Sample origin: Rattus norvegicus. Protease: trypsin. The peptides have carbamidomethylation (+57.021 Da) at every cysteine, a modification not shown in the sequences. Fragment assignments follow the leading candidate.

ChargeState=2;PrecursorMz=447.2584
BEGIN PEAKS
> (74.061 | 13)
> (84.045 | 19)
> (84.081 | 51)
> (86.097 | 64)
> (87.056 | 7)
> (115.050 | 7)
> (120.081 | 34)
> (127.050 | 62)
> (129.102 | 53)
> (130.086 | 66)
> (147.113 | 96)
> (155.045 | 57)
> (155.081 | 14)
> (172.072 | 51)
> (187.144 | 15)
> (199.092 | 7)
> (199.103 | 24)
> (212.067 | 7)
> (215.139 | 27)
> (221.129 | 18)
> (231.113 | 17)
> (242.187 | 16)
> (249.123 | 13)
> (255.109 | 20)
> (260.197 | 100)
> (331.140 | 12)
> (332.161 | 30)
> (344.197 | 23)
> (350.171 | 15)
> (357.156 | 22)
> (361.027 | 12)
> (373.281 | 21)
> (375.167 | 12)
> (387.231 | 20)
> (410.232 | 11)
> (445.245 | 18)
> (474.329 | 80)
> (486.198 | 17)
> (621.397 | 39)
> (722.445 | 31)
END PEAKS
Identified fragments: {"Imm-T": 74.061, "Imm-K-17": 84.081, "Imm-L/I": 86.097, "Imm-N": 87.056, "Imm-F": 120.081, "y1-18": 129.102, "y1-17": 130.086, "y1": 147.113, "b2-17": 155.045, "b2": 172.072, "internal TI-28": 187.144, "internal TI": 215.139, "internal TF-28": 221.129, "internal TF-18": 231.113, "y2-18": 242.187, "internal TF": 249.123, "b3-18": 255.109, "y2": 260.197, "internal TFT-18": 332.161, "internal TFT": 350.171, "y3": 373.281, "y7-17(2+)": 410.232, "y4": 474.329, "y5": 621.397, "y6": 722.445}
Proposed sequence: GNTFTILK
Est. probability: 0.99
Modified residues: none
Elemental formula: C41H68N10O12
Theoretical neutral mass: 892.5018 Da
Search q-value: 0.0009
Neutral mass: 892.502 Da